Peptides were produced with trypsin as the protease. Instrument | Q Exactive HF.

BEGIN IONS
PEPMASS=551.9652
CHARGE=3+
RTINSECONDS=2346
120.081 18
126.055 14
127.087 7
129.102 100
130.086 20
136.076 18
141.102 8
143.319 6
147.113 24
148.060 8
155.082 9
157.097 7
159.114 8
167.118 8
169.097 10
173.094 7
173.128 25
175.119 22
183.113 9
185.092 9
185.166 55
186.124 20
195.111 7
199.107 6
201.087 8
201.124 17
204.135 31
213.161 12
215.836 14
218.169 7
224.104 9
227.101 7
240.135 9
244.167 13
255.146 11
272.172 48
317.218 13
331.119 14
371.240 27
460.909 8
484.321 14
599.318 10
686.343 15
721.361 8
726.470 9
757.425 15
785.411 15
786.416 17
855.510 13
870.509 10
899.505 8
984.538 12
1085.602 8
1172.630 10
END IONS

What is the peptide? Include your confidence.
LVDGPSTEENKIVPR, probability 0.99

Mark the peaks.
175.119: y1, 185.166: a2, 186.124: y3²⁺, 213.161: b2, 255.146: y2-NH3, 272.172: y2, 371.240: y3, 484.321: y4, 721.361: y13²⁺, 726.470: y6, 855.510: y7, 984.538: y8, 1085.602: y9, 1172.630: y10

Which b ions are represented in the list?
b2.

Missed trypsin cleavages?
1: after K11.